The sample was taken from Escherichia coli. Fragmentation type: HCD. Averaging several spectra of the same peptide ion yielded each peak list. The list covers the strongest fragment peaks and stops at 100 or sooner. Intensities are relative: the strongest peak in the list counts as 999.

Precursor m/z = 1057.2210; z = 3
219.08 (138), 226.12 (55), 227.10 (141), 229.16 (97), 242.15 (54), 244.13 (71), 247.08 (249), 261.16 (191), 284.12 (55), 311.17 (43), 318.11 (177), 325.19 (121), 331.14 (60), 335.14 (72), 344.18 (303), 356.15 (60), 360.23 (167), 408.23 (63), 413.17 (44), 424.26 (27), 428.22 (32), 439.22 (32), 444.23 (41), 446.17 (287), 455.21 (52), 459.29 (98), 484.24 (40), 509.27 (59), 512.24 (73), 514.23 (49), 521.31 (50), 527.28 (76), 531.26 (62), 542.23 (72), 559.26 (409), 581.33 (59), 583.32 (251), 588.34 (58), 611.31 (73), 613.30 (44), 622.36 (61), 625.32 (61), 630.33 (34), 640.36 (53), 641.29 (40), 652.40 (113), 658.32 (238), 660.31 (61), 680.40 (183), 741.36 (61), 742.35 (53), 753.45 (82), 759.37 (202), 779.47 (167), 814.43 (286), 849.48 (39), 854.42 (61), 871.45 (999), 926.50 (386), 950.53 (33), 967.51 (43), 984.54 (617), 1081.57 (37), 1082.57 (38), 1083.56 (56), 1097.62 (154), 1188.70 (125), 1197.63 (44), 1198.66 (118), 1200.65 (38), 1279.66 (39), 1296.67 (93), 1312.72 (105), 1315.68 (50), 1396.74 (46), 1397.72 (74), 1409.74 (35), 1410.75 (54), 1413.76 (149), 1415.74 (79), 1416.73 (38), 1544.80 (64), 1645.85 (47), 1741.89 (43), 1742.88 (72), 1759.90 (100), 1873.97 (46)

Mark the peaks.
a2	219.08
internal PE	227.10
internal QL	242.15
y2-NH3	244.13
b2	247.08
y2	261.16
internal GPE	284.12
b3	318.11
internal PNI	325.19
internal MAQ	331.14
internal PEE	356.15
y3	360.23
internal GPEE	413.17
internal MAQL	444.23
b4	446.17
internal PEEV	455.21
y4	459.29
a5	531.26
b5-NH3	542.23
b5	559.26
y5	588.34
a6	630.33
b6-NH3	641.29
internal PNITLI	652.40
b6	658.32
b7-H2O	741.36
b7-NH3	742.35
b7	759.37
y7	814.43
y8-NH3	854.42
y8	871.45
y9-NH3	967.51
y9	984.54
b10	1083.56
y10	1097.62
y22-NH3 2+	1197.63
y11	1198.66
y12	1312.72
y13-NH3	1396.74
y13-NH3 isotope	1397.72
y13	1413.76
y14	1544.80
y15	1645.85
y16-H2O	1741.89
y16-NH3	1742.88
y16	1759.90

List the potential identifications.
{"DMAQLVTPNITLINTMTNTILGPEEVVNK": "99%"}